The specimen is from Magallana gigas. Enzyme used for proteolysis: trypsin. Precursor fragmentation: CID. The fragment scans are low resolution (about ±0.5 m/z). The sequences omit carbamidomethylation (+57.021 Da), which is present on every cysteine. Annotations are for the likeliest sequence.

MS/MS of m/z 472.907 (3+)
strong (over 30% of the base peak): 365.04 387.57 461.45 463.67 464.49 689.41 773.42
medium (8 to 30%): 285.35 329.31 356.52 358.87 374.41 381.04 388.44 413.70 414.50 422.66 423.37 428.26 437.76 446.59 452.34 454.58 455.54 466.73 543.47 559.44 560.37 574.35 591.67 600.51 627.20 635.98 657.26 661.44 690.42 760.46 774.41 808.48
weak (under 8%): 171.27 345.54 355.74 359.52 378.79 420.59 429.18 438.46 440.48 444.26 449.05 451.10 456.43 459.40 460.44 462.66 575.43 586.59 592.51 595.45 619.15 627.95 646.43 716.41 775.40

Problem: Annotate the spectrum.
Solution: 459.40 y4; 574.35 y5 +D; 689.41 y6 +D; 760.46 y7 +A; 381.04 y7^2; 437.76 y8^2 +N; 657.26 b6; 329.31 b6^2; 365.04 b7^2 +A; 422.66 b8^2 +D; 600.51 b11^2 +DQI; 635.98 b12^2 +A; 543.47 b5 or b10^2; 575.43 y5 13C; 690.42 y6 13C

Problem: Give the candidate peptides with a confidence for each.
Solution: SRVEANADDQIAK (99%)

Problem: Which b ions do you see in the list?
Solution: b6, b7, b8, b11 and b12.

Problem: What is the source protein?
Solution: Endoplasmin (CGI_10025730, K1QX26), residues 987 to 999; it is shared, with other genes numbering 1.

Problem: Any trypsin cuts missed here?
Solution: The peptide has 1, after R2.

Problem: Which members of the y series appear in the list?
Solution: y4, y5, y6, y7 and y8.